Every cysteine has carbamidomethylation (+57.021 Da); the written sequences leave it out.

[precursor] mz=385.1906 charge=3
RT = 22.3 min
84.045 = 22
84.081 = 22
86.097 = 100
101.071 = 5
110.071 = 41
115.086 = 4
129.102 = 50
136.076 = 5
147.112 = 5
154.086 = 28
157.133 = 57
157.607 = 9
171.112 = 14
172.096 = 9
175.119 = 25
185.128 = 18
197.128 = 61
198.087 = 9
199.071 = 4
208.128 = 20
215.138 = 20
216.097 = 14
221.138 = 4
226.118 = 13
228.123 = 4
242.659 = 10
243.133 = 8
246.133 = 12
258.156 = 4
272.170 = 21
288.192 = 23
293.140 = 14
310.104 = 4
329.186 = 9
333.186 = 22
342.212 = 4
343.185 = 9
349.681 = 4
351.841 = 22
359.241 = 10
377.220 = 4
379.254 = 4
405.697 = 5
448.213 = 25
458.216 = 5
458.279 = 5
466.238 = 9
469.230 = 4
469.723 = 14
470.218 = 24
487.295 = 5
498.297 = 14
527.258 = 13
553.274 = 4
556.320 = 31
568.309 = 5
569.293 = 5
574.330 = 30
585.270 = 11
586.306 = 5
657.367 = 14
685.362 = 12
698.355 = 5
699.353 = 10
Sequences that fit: {"TPQELHDTGR": "99%"}
Chemical formula: C47H76N16O18
Precursor mass error: -2.1 ppm
Intensity explained: 31%
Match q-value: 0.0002
Protein: DUF885 domain-containing protein (RAM_15115, A0A9R0NVR3)
Neutral mass: 1152.550 Da
Peak labels:
mz,ion
84.045,imm. E-H2O
86.097,imm. L/I
101.071,imm. Q
110.071,imm. H
171.112,a2
175.119,y1
216.097,y4-NH3(2+)
293.140,y5(2+)
333.186,y3
349.681,y6(2+)
448.213,y4
469.230,y8-H2O(2+)
569.293,b5
585.270,y5
698.355,y6

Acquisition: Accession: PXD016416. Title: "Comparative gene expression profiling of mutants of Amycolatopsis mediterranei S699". The biological source of the sample is Amycolatopsis mediterranei S699. Recorded for this sample: material: cells. Protease used: trypsin. The measurements were made on Q Exactive.